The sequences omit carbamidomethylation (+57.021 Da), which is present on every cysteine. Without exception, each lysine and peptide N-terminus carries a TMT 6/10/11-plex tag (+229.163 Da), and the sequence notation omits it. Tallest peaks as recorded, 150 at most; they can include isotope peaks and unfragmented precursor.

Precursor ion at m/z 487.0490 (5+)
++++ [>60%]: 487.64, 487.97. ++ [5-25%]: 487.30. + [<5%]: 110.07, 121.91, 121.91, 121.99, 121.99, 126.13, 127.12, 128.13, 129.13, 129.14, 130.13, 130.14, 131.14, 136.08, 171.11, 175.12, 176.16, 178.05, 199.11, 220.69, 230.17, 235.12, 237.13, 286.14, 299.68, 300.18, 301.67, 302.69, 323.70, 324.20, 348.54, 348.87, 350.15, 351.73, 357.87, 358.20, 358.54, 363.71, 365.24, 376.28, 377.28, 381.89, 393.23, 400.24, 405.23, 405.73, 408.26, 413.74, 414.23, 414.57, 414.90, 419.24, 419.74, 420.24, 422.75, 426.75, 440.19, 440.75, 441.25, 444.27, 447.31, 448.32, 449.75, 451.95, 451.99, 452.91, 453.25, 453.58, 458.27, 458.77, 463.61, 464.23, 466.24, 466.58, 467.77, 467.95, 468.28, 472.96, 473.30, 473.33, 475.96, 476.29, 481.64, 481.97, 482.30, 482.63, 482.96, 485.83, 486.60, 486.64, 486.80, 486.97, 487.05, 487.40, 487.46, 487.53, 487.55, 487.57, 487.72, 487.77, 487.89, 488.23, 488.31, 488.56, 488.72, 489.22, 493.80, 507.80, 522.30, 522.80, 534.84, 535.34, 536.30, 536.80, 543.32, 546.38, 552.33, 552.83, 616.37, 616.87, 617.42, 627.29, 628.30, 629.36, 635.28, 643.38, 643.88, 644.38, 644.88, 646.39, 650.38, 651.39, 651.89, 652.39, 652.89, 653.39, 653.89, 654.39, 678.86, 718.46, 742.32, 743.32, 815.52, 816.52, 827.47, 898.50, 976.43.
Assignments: immonium H = 110.07, tag reporter = 126.13, tag reporter = 127.12, tag reporter = 128.13, tag reporter = 129.13, tag reporter = 129.14, tag reporter = 130.13, tag reporter = 130.14, tag reporter = 131.14, immonium Y = 136.08, y1 = 175.12, whole tag = 230.17, b3²⁺ = 299.68, b3²⁺ M+1 = 300.18, b8³⁺ = 357.87, b8³⁺ M+1 = 358.20, b8³⁺ M+2 = 358.54, b6²⁺ = 419.24, b6²⁺ M+1 = 419.74, b6²⁺ M+2 = 420.24, y7²⁺ = 440.19, b11³⁺ = 452.91, b11³⁺ M+1 = 453.25, b11³⁺ M+2 = 453.58, y4 = 464.23, b7²⁺ = 467.77, parent⁵⁺ = 487.05, y8²⁺ = 488.72, y8²⁺ M+1 = 489.22, b8²⁺ = 536.30, b8²⁺ M+1 = 536.80, y5 = 627.29, y5 M+1 = 628.30, b11²⁺ = 678.86, y6 = 742.32, y6 M+1 = 743.32, y8 = 976.43
Candidates:
1. RPDAPAPHVADVPHDYGTMR	0.98
Mods: only the fixed ones
Molecular formula: C103[13C]4H164N31[15N]O31S
Calculated monoisotopic mass: 2430.2066 Da
Bond coverage: 11 of 19
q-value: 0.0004
Order taken from the database: R1-D3, A4-A6, V9-D11, G17-M19
Looks chimeric with: YPRPTAVAK (3+), giving y1 = 376.28, y2 = 447.31, y3 = 546.38, y4 = 617.42, b3 = 646.39, y5 = 718.46, y6 = 815.52

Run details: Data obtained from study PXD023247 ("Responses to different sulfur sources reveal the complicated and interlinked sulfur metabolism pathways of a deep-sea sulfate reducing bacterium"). Species of origin: Oceanidesulfovibrio marinus. Recorded for this sample: run type: fraction series; strain: CS1; material: cells. Proteins were proteolysed with trypsin. Acquired on Q Exactive Plus with HCD.